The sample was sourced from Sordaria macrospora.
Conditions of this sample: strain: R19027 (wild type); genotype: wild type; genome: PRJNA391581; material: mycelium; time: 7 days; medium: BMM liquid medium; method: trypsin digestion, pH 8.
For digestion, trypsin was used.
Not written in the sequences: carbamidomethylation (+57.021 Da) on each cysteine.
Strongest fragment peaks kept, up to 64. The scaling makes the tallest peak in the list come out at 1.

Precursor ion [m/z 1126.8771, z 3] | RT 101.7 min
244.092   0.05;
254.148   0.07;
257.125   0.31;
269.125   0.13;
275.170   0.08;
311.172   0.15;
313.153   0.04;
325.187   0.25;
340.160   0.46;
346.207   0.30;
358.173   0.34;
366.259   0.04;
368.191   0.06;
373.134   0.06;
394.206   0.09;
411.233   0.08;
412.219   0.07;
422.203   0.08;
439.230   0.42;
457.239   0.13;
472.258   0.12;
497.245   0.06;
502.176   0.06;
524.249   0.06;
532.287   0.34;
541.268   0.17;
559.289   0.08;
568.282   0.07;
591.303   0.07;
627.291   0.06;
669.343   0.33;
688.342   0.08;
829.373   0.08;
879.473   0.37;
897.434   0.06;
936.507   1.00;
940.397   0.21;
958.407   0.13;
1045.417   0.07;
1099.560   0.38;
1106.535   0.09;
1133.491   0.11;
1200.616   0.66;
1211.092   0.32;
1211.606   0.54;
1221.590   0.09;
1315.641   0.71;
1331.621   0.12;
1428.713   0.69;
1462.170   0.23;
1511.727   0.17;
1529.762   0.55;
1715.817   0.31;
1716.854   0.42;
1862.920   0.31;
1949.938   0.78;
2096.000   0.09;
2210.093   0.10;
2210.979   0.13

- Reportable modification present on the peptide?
  No modification to report.

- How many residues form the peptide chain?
  It contains 30 residues.

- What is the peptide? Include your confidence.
  AGQTVEDQEPINFSFWTLDTYGPLHWAAGK
Reliability: firm, 99%

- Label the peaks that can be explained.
  244.092 = DQ internal; 257.125 = b3; 275.170 = y3; 325.187 = PIN internal; 340.160 = b4-H2O; 346.207 = y4; 358.173 = b4; 373.134 = EDQ internal; 439.230 = b5-H2O; 457.239 = b5; 502.176 = EDQE internal; 532.287 = y5; 559.289 = PINFS internal; 568.282 = b6-H2O; 669.343 = y6; 829.373 = b8; 879.473 = y8; 936.507 = y9; 940.397 = b9-H2O; 958.407 = b9; 1099.560 = y10; 1200.616 = y11; 1211.092 = y21 2+; 1315.641 = y12; 1428.713 = y13; 1529.762 = y14; 1862.920 = y16; 1949.938 = y17

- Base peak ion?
  The signal at m/z 936.507 corresponds to y9, namely the last 9 residues (GPLHWAAGK), charge 1+.

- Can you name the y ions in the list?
  y3, y4, y5, y6, y8, y9, y10, y11, y12, y13, y14, y16, y17 and y21.

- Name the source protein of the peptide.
  Beta-glucosidase cel3A (SMACR_04515, A0A8S8ZR20), residues 358 to 387.